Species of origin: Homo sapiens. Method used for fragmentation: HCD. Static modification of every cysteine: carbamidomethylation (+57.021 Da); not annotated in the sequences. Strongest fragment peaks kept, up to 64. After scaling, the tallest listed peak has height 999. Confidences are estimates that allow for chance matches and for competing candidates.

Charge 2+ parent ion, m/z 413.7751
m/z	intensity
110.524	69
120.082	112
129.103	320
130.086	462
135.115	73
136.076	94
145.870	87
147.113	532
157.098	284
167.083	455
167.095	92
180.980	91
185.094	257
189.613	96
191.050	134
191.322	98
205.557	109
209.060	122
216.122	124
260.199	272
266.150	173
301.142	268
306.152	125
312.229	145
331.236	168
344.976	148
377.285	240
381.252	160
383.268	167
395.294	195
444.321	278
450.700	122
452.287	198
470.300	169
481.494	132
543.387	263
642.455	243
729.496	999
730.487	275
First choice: PSVVLALK (confidence 99%)
Modifications: none
Formula: C39H71N9O10
Calculated monoisotopic mass: 825.5324 Da
Error: +3.9 ppm
Matched intensity: 60%
Protein match: Izumo sperm-egg fusion protein 1 (IZUMO1, Q8IYV9)
Position in protein: 27-34
Order not fixed by the main ion series: none
Peak identities:
129.103 → y1-H2O
130.086 → y1-NH3
147.113 → y1
157.098 → a2
167.083 → b2-H2O
185.094 → b2
260.199 → y2
266.150 → b3-H2O
312.229 → internal-VVL
331.236 → y3
383.268 → internal-VVLA
444.321 → y4
543.387 → y5
642.455 → y6
729.496 → y7